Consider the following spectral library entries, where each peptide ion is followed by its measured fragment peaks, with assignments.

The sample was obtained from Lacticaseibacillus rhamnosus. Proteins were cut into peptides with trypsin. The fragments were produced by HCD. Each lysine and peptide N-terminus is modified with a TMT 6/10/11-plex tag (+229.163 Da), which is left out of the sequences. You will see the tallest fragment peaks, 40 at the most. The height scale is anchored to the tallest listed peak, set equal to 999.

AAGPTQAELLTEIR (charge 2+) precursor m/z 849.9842
175.119 ... 334 [y1],
188.159 ... 64,
230.170 ... 421 [intact tag],
250.661 ... 55,
271.177 ... 77 [y2-NH3],
273.212 ... 211 [a1],
288.203 ... 514 [y2],
301.207 ... 504 [b1],
344.250 ... 140 [a2],
372.245 ... 480 [b2],
413.735 ... 206,
429.266 ... 331 [b3],
478.256 ... 139,
491.280 ... 58,
534.798 ... 74,
627.368 ... 97 [b5],
744.463 ... 158 [y6],
755.424 ... 148 [b6],
761.445 ... 56,
767.645 ... 84,
826.460 ... 113 [b7],
827.973 ... 146,
840.977 ... 162 [prec-H2O^2],
841.477 ... 197 [prec-NH3^2],
873.503 ... 63 [y7],
944.545 ... 105 [y8],
955.505 ... 303 [b8],
1068.589 ... 190 [b9],
1072.597 ... 71 [y9],
1181.675 ... 108 [b10],
1270.698 ... 174 [y11],
1282.723 ... 56 [b11],
1327.721 ... 381 [y12],
1398.757 ... 345 [y13],
1411.765 ... 169 [b12],
1469.798 ... 180,
1523.813 ... 63,
1524.823 ... 102,
1540.832 ... 348,
1541.833 ... 999
Probability: 99%

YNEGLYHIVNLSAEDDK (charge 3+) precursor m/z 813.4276
110.071 ... 999 [imm(H)],
122.832 ... 94,
122.841 ... 76,
136.075 ... 198 [imm(Y)],
151.644 ... 96,
191.900 ... 80,
191.925 ... 141,
191.944 ... 78,
228.882 ... 78,
228.897 ... 95,
230.170 ... 165 [intact tag],
250.676 ... 169,
376.276 ... 298 [y1],
390.714 ... 86,
487.318 ... 77,
487.359 ... 84,
491.333 ... 92,
504.769 ... 152,
539.779 ... 194,
553.778 ... 962 [b7^2],
596.323 ... 136,
606.330 ... 99 [y3],
610.318 ... 260 [b8^2],
659.855 ... 170 [b9^2],
693.335 ... 103 [b4],
716.874 ... 252 [b10^2],
735.370 ... 159 [y4],
761.405 ... 93,
761.487 ... 130,
767.690 ... 283,
773.415 ... 98 [b11^2],
806.419 ... 544 [b5],
808.415 ... 78 [b12-NH3^2],
893.441 ... 441 [y6],
969.488 ... 873 [b6],
1006.534 ... 106 [y7],
1106.539 ... 99 [b7],
1120.569 ... 259 [y8],
1219.631 ... 252 [b8],
1325.344 ... 119
Probability: 99%

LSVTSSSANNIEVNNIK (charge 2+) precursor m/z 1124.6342
122.852 ... 328,
122.860 ... 356,
125.016 ... 355,
191.933 ... 309,
191.953 ... 474,
191.967 ... 630,
228.895 ... 999,
230.170 ... 741 [intact tag],
248.572 ... 301,
250.701 ... 370,
250.717 ... 447,
250.739 ... 527,
376.276 ... 796 [y1],
430.287 ... 435 [b2],
487.179 ... 531,
491.311 ... 326,
491.389 ... 473,
491.448 ... 622,
529.356 ... 410 [b3],
603.405 ... 366 [y3],
630.401 ... 326 [b4],
717.442 ... 620 [b5],
741.419 ... 314,
761.292 ... 445,
767.799 ... 826,
767.919 ... 428,
816.519 ... 305 [y5],
945.552 ... 388 [y6],
1116.124 ... 549 [prec-NH3^2],
1116.630 ... 967 [prec-NH3^2 M+1],
1160.359 ... 304,
1190.624 ... 415 [b10],
1304.707 ... 383,
1325.565 ... 534,
1353.340 ... 357,
1532.826 ... 318,
1720.920 ... 315,
2032.405 ... 301,
2091.106 ... 355,
2092.116 ... 531
Probability: 99%